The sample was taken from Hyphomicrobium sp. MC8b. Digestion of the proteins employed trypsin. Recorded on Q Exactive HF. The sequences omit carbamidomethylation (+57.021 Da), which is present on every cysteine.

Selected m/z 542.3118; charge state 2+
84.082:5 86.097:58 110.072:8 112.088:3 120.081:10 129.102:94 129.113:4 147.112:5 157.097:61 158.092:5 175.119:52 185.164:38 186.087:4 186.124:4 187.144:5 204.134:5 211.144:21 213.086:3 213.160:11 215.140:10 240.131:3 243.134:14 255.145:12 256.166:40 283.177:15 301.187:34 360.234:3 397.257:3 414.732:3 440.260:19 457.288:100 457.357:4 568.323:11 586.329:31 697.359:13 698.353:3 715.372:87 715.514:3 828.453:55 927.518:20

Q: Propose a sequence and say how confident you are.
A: GVVIEEPGKR
Chance of being right: 99%

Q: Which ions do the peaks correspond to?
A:
- 84.082: imm. K-NH3
- 86.097: imm. L/I
- 112.088: imm. R-NH3
- 129.102: a2
- 129.113: imm. R
- 157.097: b2
- 158.092: y1-NH3
- 175.119: y1
- 185.164: internal VI-CO
- 186.124: internal GK
- 213.160: internal VI
- 215.140: internal IE-CO
- 243.134: internal IE
- 256.166: b3
- 283.177: internal PGK
- 360.234: y3
- 414.732: y7++
- 440.260: y4-NH3
- 457.288: y4
- 568.323: y5-H2O
- 586.329: y5
- 697.359: y6-H2O
- 698.353: y6-NH3
- 715.372: y6
- 828.453: y7
- 927.518: y8

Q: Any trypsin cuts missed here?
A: The peptide has 1, after K9.

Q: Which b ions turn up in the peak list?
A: b2 and b3.